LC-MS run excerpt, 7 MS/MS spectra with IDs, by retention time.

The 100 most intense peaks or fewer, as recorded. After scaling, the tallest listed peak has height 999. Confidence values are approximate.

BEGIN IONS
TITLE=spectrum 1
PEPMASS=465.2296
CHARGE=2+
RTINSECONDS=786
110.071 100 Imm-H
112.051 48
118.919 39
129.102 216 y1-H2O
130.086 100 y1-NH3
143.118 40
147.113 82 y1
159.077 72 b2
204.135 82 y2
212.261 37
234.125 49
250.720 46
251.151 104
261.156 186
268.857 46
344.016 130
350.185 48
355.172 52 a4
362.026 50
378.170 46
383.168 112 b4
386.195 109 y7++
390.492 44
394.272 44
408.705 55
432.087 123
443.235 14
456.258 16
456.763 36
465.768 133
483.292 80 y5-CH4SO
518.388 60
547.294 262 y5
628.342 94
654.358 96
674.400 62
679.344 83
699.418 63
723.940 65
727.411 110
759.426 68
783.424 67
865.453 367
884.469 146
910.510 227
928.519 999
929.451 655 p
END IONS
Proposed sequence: SASHPM[Oxidation]VGK (98%)
Bond coverage: 4 of 8; From protein: Partitioning defective 3 homolog (PARD3, Q8TEW0)

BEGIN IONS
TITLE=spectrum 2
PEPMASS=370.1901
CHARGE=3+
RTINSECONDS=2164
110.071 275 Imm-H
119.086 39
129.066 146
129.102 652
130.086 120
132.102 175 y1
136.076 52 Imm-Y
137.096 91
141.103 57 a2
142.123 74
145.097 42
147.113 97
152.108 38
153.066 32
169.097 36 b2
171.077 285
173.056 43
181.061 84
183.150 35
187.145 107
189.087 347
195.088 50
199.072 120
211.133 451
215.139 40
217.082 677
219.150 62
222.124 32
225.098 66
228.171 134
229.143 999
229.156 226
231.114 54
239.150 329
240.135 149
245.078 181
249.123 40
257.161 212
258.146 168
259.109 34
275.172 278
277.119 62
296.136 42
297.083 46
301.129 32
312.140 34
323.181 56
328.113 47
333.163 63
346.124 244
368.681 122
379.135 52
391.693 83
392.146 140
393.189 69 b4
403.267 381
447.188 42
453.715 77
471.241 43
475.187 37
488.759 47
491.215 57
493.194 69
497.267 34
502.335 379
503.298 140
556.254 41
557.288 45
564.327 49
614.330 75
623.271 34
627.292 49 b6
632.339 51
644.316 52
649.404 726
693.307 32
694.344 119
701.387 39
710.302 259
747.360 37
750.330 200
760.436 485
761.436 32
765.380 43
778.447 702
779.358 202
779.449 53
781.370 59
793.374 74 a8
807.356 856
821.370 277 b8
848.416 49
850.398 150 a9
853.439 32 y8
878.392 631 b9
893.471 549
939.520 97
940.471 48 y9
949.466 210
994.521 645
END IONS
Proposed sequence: APSHAYHGGVL (90%)
Bond coverage: 7 of 10; From protein: Anoctamin-1 (ANO1, Q5XXA6)
Apparently also in the isolation window: ITDEFVKQK (3+), giving 147.113 y1, 215.139 b2, 275.172 y2, 403.267 y3, 502.335 y4, 649.404 y5, 778.447 y6, 893.471 y7, 994.521 y8

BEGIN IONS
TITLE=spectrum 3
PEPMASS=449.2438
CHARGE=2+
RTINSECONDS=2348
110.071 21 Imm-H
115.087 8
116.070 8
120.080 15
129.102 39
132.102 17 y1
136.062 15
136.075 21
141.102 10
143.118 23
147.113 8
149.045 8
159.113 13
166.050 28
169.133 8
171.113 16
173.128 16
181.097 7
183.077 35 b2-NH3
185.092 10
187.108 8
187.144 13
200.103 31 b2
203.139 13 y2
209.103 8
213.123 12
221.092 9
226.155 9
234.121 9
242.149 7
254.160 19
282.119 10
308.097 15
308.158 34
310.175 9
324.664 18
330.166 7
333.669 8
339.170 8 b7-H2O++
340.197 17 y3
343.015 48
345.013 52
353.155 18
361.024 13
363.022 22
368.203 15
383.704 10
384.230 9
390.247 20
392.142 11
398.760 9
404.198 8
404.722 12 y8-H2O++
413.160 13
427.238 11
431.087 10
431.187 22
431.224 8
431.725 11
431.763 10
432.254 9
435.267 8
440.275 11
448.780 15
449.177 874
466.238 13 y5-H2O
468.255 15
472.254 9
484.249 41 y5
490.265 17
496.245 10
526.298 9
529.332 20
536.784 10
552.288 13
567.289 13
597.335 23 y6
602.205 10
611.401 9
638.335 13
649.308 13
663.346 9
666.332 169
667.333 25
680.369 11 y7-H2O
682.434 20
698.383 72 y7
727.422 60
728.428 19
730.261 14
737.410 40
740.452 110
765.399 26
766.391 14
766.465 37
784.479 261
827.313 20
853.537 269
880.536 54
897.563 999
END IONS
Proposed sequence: AQTISGHAL (90%)
Bond coverage: 6 of 8; From protein: Protein deacetylase HDAC6 (HDAC6, Q9UBN7)

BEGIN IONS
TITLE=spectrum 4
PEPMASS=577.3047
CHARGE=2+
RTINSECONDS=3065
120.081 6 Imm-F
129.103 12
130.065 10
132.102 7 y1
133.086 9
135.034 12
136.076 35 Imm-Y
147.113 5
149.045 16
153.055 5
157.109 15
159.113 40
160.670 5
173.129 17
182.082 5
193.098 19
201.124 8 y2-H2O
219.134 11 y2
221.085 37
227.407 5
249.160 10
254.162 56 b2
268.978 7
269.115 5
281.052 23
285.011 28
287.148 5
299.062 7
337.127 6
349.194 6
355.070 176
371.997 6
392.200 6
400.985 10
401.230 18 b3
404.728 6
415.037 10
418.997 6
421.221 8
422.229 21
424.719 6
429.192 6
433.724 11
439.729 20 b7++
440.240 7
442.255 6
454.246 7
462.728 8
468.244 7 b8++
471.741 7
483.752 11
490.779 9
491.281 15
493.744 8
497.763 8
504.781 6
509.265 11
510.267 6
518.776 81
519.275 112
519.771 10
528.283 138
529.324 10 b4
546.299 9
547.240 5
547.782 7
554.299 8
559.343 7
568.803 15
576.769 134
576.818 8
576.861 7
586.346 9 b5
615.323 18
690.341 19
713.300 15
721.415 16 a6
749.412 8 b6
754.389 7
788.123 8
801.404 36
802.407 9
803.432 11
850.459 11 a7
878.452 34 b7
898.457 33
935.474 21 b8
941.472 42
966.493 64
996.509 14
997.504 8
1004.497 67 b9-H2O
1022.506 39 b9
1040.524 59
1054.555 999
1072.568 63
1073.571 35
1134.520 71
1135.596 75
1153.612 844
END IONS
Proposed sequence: RPFKGYEGSL (90%)
Bond coverage: 8 of 9

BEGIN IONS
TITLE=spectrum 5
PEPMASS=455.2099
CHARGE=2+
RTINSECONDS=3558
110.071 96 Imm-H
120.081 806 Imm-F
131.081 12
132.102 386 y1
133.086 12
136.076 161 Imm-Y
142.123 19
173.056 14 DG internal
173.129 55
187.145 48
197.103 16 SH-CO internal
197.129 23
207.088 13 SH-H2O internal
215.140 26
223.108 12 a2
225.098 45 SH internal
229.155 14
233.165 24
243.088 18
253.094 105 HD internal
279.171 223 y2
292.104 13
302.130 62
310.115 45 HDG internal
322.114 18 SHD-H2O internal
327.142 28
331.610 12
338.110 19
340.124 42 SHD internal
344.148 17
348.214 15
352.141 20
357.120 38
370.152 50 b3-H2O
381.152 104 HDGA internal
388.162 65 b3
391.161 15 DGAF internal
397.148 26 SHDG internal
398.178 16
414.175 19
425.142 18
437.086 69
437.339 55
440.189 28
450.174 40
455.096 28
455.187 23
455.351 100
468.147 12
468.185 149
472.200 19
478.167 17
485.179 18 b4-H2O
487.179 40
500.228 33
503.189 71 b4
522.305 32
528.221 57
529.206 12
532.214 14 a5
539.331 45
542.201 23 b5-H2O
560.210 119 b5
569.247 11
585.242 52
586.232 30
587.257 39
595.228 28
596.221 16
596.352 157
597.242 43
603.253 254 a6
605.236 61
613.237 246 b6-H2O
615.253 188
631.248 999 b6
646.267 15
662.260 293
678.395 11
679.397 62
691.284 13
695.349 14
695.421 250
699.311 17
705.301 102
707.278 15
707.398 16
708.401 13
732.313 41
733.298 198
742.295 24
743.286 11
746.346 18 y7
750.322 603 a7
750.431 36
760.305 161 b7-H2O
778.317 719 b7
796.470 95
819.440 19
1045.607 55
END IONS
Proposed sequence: YSHDGAFL (99%)
Bond coverage: 6 of 7; From protein: WD repeat-containing protein 1 (WDR1, O75083)

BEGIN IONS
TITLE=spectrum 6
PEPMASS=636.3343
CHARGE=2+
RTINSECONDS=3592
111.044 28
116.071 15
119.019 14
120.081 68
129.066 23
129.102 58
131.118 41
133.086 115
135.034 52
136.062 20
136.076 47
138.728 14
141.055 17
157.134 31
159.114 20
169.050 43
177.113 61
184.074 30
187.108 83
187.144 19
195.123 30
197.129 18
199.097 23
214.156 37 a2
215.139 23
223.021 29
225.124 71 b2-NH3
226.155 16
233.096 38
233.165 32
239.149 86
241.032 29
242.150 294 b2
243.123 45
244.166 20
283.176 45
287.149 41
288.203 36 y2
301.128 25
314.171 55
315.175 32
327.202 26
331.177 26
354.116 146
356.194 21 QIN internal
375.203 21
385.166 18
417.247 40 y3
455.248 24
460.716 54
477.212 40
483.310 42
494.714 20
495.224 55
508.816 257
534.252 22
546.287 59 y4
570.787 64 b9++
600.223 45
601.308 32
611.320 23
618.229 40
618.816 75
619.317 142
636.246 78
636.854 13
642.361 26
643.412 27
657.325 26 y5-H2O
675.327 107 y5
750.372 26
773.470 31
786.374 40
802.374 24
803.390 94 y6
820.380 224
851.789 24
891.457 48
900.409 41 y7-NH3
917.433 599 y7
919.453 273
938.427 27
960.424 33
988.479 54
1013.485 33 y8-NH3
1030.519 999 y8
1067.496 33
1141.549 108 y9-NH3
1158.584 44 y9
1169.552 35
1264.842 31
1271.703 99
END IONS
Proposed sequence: IQINQEEERL (99%)
Bond coverage: 9 of 9; From protein: RNA-binding protein 34 (RBM34, P42696)

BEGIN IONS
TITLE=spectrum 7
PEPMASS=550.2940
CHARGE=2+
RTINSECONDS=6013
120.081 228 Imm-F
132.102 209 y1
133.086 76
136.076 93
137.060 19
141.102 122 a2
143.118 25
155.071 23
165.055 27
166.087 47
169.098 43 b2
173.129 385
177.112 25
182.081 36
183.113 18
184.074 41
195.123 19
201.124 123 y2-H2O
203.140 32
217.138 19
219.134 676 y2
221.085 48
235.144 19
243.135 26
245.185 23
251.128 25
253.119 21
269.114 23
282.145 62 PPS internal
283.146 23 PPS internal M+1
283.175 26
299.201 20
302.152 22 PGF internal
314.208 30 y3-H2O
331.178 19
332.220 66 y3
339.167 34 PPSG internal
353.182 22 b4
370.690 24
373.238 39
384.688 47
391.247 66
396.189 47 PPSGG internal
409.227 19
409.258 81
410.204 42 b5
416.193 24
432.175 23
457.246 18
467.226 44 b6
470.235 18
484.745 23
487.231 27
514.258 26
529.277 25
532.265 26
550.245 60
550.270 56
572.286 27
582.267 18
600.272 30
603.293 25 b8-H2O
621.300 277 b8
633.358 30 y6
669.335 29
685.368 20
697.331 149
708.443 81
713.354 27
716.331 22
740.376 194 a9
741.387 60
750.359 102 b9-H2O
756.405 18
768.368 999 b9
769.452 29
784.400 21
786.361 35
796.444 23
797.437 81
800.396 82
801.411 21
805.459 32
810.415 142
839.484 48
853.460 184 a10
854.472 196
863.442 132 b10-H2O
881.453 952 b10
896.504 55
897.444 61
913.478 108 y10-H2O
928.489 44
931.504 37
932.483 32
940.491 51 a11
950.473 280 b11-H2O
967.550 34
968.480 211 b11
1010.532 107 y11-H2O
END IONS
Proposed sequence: APPSGGPGFLSI (99%)
Bond coverage: 8 of 11

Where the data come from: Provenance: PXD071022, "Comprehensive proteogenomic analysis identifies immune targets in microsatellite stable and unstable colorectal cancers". Sample organism: Homo sapiens. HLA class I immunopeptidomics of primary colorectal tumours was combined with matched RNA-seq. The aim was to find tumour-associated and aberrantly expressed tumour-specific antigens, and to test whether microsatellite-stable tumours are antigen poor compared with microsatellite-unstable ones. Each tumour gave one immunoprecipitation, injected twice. The sample: material: primary tumor tissue (colon); clinical group: gastrointestinal stromal tumor; extract: HLA class I peptides (W6/32 immunoprecipitation). Undigested sample; no protease applied. MS/MS acquired on Orbitrap Ascend.